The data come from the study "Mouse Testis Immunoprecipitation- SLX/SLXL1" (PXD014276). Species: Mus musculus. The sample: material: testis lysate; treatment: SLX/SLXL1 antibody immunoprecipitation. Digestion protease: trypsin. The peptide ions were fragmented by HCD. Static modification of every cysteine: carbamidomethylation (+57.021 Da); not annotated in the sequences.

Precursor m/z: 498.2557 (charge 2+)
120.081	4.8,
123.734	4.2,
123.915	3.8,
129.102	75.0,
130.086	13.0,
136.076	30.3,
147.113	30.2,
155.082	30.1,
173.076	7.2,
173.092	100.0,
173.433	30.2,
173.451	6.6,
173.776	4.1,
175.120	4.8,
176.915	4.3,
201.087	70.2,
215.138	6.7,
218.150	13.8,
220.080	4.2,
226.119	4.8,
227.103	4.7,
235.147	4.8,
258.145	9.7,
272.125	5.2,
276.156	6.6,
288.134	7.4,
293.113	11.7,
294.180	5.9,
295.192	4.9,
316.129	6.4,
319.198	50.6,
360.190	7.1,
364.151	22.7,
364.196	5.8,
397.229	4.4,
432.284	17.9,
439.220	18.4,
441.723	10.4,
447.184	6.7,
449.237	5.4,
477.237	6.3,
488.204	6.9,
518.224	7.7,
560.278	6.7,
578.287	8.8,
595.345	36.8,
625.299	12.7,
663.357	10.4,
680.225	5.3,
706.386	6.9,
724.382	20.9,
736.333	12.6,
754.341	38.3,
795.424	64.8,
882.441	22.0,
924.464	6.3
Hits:
#1 AEAEYITAK, probability 0.99
Elemental formula: C44H70N10O16
Monoisotopic mass: 994.4971 Da
Bonds covered: 8 of 8
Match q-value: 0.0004
From protein: RAB6-interacting golgin (Gorab, Q8BRM2)
Protein positions: 227-235
Order not shown by the fragments: none
Explained peaks: 129.102 -> y1-18, 130.086 -> y1-17, 136.076 -> imm Y, 147.113 -> y1, 173.092 -> a2, 201.087 -> b2, 215.138 -> internal IT, 218.150 -> y2, 272.125 -> b3, 293.113 -> internal EY, 319.198 -> y3, 364.151 -> internal AEY, 432.284 -> y4, 449.237 -> internal YITA, 477.237 -> internal AEYI, 595.345 -> y5, 706.386 -> y6-18, 724.382 -> y6, 795.424 -> y7, 924.464 -> y8